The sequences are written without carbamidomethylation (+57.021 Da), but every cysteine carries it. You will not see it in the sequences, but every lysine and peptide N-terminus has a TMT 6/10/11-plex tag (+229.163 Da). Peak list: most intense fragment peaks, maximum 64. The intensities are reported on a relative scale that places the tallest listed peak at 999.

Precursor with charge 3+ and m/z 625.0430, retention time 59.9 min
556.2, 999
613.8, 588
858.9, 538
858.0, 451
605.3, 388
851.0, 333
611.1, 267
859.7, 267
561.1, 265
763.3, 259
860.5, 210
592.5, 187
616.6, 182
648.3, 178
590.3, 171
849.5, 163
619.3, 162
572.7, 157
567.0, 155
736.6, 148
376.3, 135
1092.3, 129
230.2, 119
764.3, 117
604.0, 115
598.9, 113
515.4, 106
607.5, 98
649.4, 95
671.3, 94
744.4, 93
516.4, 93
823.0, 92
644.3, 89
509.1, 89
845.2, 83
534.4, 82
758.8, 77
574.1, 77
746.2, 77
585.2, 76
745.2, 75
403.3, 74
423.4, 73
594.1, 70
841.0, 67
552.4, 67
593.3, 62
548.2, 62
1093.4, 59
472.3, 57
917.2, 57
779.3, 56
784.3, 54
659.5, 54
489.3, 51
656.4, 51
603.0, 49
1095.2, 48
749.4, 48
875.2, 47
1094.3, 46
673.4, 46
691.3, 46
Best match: RFDDKYTLK - very strong, 99%
Mods: only the fixed ones; Molecular formula: C78[13C]12H144N17[15N]3O22; Monoisotopic mass: 1872.1078 Da; Mass error: -0.3 ppm; Matched intensity: 36%; Bond coverage: 8 of 8; Organism: Homo sapiens; Residues the ladder does not order: none
Annotated peaks:
556.2, 999 y(5)(2+)
613.8, 588 y(6)(2+)
858.9, 538 none
858.0, 451 none
605.3, 388 none
851.0, 333 none
611.1, 267 none
859.7, 267 none
561.1, 265 b(5)(2+)
763.3, 259 b(4)
860.5, 210 none
592.5, 187 none
616.6, 182 none
648.3, 178 b(3)
590.3, 171 y(3)
849.5, 163 none
619.3, 162 parent-H2O(3+)
572.7, 157 none
567.0, 155 none
736.6, 148 none
376.3, 135 y(1)
1092.3, 129 none
230.2, 119 none
764.3, 117 b(4) 13C
604.0, 115 none
598.9, 113 none
515.4, 106 b(2)-H2O
607.5, 98 none
649.4, 95 b(3) 13C
671.3, 94 y(7)(2+)
744.4, 93 y(8)(2+)
516.4, 93 none
823.0, 92 none
644.3, 89 none
509.1, 89 none
845.2, 83 none
534.4, 82 none
758.8, 77 none
574.1, 77 none
746.2, 77 none
585.2, 76 none
745.2, 75 none
403.3, 74 none
423.4, 73 none
594.1, 70 none
841.0, 67 none
552.4, 67 none
593.3, 62 none
548.2, 62 none
1093.4, 59 none
472.3, 57 y(2)-NH3
917.2, 57 none
779.3, 56 none
784.3, 54 none
659.5, 54 none
489.3, 51 y(2)
656.4, 51 none
603.0, 49 none
1095.2, 48 none
749.4, 48 b(8)(2+)
875.2, 47 none
1094.3, 46 none
673.4, 46 none
691.3, 46 none

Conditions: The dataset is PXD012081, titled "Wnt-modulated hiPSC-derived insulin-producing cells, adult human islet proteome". Taxonomy: Homo sapiens. The sample: run type: fraction series; material: hiPSC-derived pancreatic endocrine cells and adult pancreatic islets (mixed in TMT pool); extract: basic pH reversed-phase peptide fraction. For digestion, trypsin was used. Acquisition: CID on Orbitrap Fusion. Low-resolution MS/MS; allow 0.5 m/z on fragment masses.